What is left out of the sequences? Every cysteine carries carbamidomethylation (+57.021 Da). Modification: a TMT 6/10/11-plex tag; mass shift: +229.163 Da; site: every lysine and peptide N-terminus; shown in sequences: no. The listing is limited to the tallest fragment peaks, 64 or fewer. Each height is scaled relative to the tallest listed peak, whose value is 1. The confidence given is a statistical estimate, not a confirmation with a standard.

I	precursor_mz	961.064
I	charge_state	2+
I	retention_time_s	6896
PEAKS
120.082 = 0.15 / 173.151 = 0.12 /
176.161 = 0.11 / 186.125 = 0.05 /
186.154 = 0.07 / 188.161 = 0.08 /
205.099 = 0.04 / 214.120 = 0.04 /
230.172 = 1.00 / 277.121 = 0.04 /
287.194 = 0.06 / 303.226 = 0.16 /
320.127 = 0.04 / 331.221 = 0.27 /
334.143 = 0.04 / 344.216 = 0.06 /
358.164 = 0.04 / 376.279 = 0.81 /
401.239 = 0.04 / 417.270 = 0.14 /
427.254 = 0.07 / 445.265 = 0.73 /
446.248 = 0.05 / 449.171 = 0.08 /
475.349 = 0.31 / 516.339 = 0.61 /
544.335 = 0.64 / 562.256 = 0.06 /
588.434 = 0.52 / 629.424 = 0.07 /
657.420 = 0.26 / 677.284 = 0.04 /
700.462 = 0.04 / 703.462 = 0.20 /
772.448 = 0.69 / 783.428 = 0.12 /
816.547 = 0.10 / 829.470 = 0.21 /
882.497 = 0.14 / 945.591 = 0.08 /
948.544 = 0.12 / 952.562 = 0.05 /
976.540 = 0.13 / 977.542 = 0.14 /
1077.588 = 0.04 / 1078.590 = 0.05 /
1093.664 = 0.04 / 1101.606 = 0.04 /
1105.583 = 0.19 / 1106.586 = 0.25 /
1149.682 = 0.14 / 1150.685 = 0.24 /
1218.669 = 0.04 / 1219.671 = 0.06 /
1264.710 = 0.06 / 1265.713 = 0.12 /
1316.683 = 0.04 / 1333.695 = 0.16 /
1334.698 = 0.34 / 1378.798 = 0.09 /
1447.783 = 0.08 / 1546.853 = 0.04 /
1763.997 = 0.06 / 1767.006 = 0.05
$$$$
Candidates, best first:
1. TNVIDGFEIDLVK - firm, 99%
Formula: C82[13C]8H147N17[15N]2O26
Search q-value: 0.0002
Protein's organism: Desulfitobacterium hafniense
Precursor neutral mass: 1920.113 Da
Peak assignments:
- 120.082: F immonium
- 186.125: NV-CO internal
- 205.099: GF internal
- 214.120: NV internal
- 230.172: whole tag
- 277.121: FE internal
- 303.226: a1
- 320.127: DGF internal
- 331.221: b1
- 334.143: GFE internal
- 358.164: EID internal
- 376.279: y1
- 417.270: a2
- 427.254: b2-H2O
- 445.265: b2
- 449.171: DGFE internal
- 475.349: y2
- 516.339: a3
- 544.335: b3
- 588.434: y3
- 629.424: a4
- 657.420: b4
- 703.462: y4
- 772.448: b5
- 816.547: y5
- 829.470: b6
- 945.591: y6
- 948.544: a7
- 976.540: b7
- 977.542: b7 isotope
- 1077.588: a8
- 1078.590: a8 isotope
- 1105.583: b8
- 1106.586: b8 isotope
- 1149.682: y8
- 1218.669: b9
- 1219.671: b9 isotope
- 1264.710: y9
- 1333.695: b10

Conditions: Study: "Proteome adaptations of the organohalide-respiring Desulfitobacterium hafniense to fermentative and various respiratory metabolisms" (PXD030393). The biological source of the sample is Desulfitobacterium hafniense DCB-2. Conditions of this sample: strain: DCB-2; material: cells; extract: OFF-Gel peptide fraction; fraction: 01. Peptides were produced with trypsin as the protease. Data were collected with HCD fragmentation on Orbitrap Fusion Lumos.